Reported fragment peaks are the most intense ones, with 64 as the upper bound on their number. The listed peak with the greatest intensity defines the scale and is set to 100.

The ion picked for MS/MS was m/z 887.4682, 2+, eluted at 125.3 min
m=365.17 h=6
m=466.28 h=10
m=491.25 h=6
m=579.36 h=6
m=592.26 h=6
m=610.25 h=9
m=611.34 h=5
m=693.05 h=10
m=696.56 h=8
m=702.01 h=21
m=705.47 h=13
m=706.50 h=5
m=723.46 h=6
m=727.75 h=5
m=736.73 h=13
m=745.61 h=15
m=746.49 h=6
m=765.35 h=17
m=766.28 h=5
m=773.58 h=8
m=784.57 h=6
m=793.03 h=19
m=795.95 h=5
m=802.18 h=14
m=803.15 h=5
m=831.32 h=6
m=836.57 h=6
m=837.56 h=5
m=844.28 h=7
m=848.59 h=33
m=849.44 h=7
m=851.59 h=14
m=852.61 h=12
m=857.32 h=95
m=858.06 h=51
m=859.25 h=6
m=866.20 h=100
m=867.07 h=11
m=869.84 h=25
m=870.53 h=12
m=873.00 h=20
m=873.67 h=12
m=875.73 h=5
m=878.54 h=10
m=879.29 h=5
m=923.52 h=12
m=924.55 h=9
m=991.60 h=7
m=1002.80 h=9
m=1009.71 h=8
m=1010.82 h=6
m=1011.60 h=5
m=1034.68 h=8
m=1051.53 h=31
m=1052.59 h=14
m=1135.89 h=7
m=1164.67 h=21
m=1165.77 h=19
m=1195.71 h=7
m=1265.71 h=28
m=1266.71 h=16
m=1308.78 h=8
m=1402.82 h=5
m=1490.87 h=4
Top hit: [Carbamyl]-QLSHTIQSAWITFAK 0.85; else something unlisted 0.15
Mods: carbamylation on the N-terminus
Chemical formula: C81H124N22O23
Share of listed intensity explained: 41%
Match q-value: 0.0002
Protein's organism: Bacillus subtilis
Precursor neutral mass: 1772.922 Da
Order taken from the database: F13-K15
Peak assignments:
m=365.17 h=6 y3
m=466.28 h=10 y4
m=491.25 h=6 b4-H2O
m=579.36 h=6 y5
m=592.26 h=6 b5-H2O
m=610.25 h=9 b5
m=611.34 h=5 b5 M+1
m=693.05 h=10 y12-H2O²⁺
m=696.56 h=8 ?
m=702.01 h=21 y12²⁺
m=705.47 h=13 b6-H2O or b12²⁺
m=706.50 h=5 ?
m=723.46 h=6 b6
m=727.75 h=5 ?
m=736.73 h=13 ?
m=745.61 h=15 y13²⁺
m=746.49 h=6 ?
m=765.35 h=17 y6
m=766.28 h=5 y6 M+1
m=773.58 h=8 ?
m=784.57 h=6 ?
m=793.03 h=19 y14-H2O²⁺
m=795.95 h=5 ?
m=802.18 h=14 y14²⁺
m=803.15 h=5 ?
m=831.32 h=6 ?
m=836.57 h=6 y7
m=837.56 h=5 ?
m=844.28 h=7 ?
m=848.59 h=33 ?
m=849.44 h=7 ?
m=851.59 h=14 b7
m=852.61 h=12 ?
m=857.32 h=95 ?
m=858.06 h=51 ?
m=859.25 h=6 ?
m=866.20 h=100 ?
m=867.07 h=11 ?
m=869.84 h=25 ?
m=870.53 h=12 ?
m=873.00 h=20 ?
m=873.67 h=12 ?
m=875.73 h=5 ?
m=878.54 h=10 parent-H2O²⁺
m=879.29 h=5 ?
m=923.52 h=12 y8
m=924.55 h=9 ?
m=991.60 h=7 b9-H2O
m=1002.80 h=9 ?
m=1009.71 h=8 ?
m=1010.82 h=6 ?
m=1011.60 h=5 ?
m=1034.68 h=8 ?
m=1051.53 h=31 y9
m=1052.59 h=14 y9 M+1
m=1135.89 h=7 ?
m=1164.67 h=21 y10
m=1165.77 h=19 y10 M+1
m=1195.71 h=7 b10
m=1265.71 h=28 y11
m=1266.71 h=16 y11 M+1
m=1308.78 h=8 b11
m=1402.82 h=5 y12
m=1490.87 h=4 ?

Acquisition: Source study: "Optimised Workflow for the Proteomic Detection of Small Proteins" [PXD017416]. Organism: Bacillus subtilis subsp. subtilis str. 168. Sample conditions: strain: 168 trp+; material: cells; extract: Lys-C digest; method: LTQ Orbitrap Elite, CID. Fragmentation: CID. MS2 resolution: low (0.5 m/z tolerance).